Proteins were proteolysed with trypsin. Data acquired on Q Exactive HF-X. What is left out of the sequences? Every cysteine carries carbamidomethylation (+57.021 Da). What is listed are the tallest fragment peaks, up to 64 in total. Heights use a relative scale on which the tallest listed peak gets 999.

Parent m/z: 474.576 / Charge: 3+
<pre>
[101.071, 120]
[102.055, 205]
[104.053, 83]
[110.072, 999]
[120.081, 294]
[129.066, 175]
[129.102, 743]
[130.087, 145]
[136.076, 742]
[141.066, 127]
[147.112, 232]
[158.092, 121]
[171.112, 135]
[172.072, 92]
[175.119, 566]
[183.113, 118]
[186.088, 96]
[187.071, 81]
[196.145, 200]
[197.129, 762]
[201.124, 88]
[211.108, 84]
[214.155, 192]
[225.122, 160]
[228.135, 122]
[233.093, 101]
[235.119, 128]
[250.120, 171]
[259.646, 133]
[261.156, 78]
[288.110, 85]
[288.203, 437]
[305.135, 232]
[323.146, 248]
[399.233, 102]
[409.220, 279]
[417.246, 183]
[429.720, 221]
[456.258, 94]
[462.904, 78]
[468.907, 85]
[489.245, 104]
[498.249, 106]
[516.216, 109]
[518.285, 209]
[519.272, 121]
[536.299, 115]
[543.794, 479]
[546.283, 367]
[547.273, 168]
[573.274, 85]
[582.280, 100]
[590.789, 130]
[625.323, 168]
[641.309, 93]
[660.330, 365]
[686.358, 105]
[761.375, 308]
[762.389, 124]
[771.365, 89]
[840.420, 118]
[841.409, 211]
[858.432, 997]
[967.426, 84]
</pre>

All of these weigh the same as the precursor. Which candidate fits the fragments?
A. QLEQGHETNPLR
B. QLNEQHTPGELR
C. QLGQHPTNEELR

Best fit: C
Matching b and y ions: 3 for A, 4 for B and 11 for C.

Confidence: very high, 99%
Explained peaks: a1 101.071, E immonium 102.055, H immonium 110.072, y1-17 158.092, int LG 171.112, y1 175.119, int GQ 186.088, a2 214.155, b2-17 225.122, int HP 235.119, y2 288.203, int GQH 323.146, y3-18 399.233, b4-18 409.220, y3 417.246, y7^2 429.720, y8-18^2 489.245, y8^2 498.249, y4 546.283, y10-17^2 582.280, y10^2 590.789, y5 660.330, y6 761.375, b7 762.389, y7-18 840.420, y7-17 841.409, y7 858.432